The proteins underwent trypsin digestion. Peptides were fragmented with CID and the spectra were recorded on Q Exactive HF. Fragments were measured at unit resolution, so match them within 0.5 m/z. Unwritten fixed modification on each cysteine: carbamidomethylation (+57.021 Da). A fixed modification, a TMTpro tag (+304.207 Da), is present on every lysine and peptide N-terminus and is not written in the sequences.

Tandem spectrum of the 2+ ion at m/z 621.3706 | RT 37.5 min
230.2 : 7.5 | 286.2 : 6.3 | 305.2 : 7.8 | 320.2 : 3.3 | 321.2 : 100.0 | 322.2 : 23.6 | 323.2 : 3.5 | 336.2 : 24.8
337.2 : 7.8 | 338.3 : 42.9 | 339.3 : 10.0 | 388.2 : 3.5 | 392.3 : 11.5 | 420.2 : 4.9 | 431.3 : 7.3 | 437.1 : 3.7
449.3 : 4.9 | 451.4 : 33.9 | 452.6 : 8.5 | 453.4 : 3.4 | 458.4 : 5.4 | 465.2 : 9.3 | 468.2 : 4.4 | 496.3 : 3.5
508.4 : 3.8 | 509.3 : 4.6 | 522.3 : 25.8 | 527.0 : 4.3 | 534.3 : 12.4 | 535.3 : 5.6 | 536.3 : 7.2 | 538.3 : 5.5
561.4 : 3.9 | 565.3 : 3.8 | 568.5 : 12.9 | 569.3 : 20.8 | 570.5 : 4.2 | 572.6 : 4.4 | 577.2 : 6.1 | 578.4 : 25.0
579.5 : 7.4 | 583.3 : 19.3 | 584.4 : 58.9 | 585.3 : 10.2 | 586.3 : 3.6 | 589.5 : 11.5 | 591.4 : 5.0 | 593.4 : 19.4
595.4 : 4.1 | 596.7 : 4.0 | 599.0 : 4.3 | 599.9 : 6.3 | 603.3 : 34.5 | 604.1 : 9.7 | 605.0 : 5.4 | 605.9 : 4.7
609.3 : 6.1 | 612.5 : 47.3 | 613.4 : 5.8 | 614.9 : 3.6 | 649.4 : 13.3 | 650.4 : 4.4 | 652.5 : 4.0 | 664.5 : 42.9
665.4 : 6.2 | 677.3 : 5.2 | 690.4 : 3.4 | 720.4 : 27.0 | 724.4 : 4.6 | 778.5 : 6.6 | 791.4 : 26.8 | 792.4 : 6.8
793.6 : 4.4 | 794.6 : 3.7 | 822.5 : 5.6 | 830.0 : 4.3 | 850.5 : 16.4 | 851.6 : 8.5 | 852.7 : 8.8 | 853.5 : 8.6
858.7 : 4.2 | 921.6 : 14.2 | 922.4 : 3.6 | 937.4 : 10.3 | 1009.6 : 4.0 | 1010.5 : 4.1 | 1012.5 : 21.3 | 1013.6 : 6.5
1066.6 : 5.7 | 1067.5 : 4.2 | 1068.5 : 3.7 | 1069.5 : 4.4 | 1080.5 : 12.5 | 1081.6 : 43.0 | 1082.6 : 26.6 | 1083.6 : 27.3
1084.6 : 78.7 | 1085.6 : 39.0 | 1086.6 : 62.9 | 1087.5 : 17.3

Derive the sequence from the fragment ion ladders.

The precursor at m/z 621.3706 with charge 2+ has a neutral mass of 1240.727 Da.

Beginning at water plus a proton (19.018), read the y ions from the C-terminus:
y1 451.4: +432.4 = K(+304.21)
y2 522.3: +70.9 = A
y3 593.4: +71.1 = A
y4 664.5: +71.1 = A
y? 850.5: +186.0 = possibly W, or A + D, or E + G, or S + V
How far from the last y ion to MH+? 391.2 = S with the terminal +304.21

b series from the N-terminal end, starting value H+ (1.007):
b1 392.3: +391.3 = S with the terminal +304.21
b2 449.3: +57.0 = G
b3 578.4: +129.1 = E
b4 649.4: +71.0 = A
b5 720.4: +71.0 = A
b6 791.4: +71.0 = A
The gap from the last b ion to the whole peptide (MH+, less water) is 432.3, which corresponds to K(+304.21)

So the match is SGEAAAK, and its mass works out to 1240.727 Da.

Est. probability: 99%
Assignments: [(392.3, "b(1)"), (431.3, "b(2)-18"), (449.3, "b(2)"), (451.4, "y(1)"), (452.6, "y(1)+i"), (522.3, "y(2)"), (578.4, "b(3)"), (579.5, "b(3)+i"), (593.4, "y(3)"), (612.5, "p-18(2+)"), (649.4, "b(4)"), (650.4, "b(4)+i"), (664.5, "y(4)"), (665.4, "y(4)+i"), (720.4, "b(5)"), (791.4, "b(6)"), (792.4, "b(6)+i"), (850.5, "y(6)"), (851.6, "y(6)+i")]